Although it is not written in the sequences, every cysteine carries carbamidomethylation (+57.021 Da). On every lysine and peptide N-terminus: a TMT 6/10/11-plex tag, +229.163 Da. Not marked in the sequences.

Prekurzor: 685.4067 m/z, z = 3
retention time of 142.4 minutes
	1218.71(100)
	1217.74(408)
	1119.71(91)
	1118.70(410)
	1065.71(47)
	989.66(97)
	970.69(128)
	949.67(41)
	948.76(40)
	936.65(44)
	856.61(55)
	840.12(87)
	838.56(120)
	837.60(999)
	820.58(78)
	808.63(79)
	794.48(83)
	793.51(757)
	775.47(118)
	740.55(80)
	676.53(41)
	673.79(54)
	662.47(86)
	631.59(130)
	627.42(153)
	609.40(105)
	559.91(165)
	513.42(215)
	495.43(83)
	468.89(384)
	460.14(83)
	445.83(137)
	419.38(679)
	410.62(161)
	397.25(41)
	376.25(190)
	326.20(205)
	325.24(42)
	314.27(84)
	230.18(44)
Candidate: IYSSLPVEVPLNHK
Chance of being right: 99%
Precursor error: +0.2 ppm
Intensity explained: 85%
Bonds covered: 10 of 13
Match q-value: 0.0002
Matched peaks:
	1218.71(100) b9 13C
	1217.74(408) b9
	1119.71(91) b8 13C
	1118.70(410) b8
	1065.71(47) y7
	989.66(97) b7
	970.69(128) n/a
	949.67(41) n/a
	948.76(40) n/a
	936.65(44) y6
	856.61(55) y13^2+
	840.12(87) b13^2+
	838.56(120) y5 13C
	837.60(999) y5
	820.58(78) y5-17
	808.63(79) n/a
	794.48(83) b5 13C
	793.51(757) b5
	775.47(118) n/a
	740.55(80) y4
	676.53(41) n/a
	673.79(54) n/a
	662.47(86) b4-18
	631.59(130) y9^2+
	627.42(153) y3
	609.40(105) b9^2+ or y3-18
	559.91(165) b8^2+
	513.42(215) y2
	495.43(83) b7^2+ or y2-18
	468.89(384) y6^2+
	460.14(83) n/a
	445.83(137) b6^2+
	419.38(679) y5^2+
	410.62(161) n/a
	397.25(41) b5^2+
	376.25(190) y1
	326.20(205) n/a
	325.24(42) n/a
	314.27(84) y3^2+
	230.18(44) n/a

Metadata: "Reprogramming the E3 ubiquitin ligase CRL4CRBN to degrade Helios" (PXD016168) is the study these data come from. Taxon: Homo sapiens. Sample details: run type: fraction series; strain: Jurkat; material: cells; health: T-cell acute lymphoblastic leukemia cell line; time: 4 hours; tmt channels: vehicle (DMSO) x3, ALV1 1 µM, ALV2 1 µM; fraction: 22. Cleavage enzyme: trypsin. Recorded with CID fragmentation (instrument: Orbitrap Fusion Lumos). Low-resolution MS/MS; allow 0.5 m/z on fragment masses.